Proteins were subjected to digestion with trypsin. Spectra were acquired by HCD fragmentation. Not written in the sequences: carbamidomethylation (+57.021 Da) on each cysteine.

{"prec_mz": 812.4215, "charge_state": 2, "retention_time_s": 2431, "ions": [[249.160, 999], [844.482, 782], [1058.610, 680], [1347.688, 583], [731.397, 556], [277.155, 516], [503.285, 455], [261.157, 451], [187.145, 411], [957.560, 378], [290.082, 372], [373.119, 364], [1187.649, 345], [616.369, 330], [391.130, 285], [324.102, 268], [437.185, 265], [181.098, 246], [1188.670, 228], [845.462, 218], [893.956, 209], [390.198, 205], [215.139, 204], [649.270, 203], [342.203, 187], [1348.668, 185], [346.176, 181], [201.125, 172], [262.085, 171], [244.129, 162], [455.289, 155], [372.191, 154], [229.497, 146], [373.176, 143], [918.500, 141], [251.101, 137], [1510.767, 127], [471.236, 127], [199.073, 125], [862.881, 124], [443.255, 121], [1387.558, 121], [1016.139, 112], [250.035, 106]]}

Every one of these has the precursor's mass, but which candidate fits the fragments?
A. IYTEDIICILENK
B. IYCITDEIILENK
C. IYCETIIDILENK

C, i.e. IYCETIIDILENK. Tally of matched b and y ions: 7 for A, 9 for B and 13 for C.

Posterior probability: 99%
Fragment matches: 187.15 -> internal TI-CO | 215.14 -> internal TI | 244.13 -> y2-NH3 | 249.16 -> a2 | 261.16 -> y2 | 262.09 -> internal CE-CO | 277.16 -> b2 | 290.08 -> internal CE | 324.10 -> internal YC | 342.20 -> internal IID | 372.19 -> y3-H2O | 373.12 -> internal CET-H2O | 373.18 -> y3-NH3 | 390.20 -> y3 | 391.13 -> internal CET | 437.19 -> b3 | 443.26 -> internal TIID | 455.29 -> internal IIDI | 503.29 -> y4 | 616.37 -> y5 | 649.27 -> b5-H2O | 731.40 -> y6 | 844.48 -> y7 | 957.56 -> y8 | 1058.61 -> y9 | 1187.65 -> y10 | 1347.69 -> y11 | 1510.77 -> y12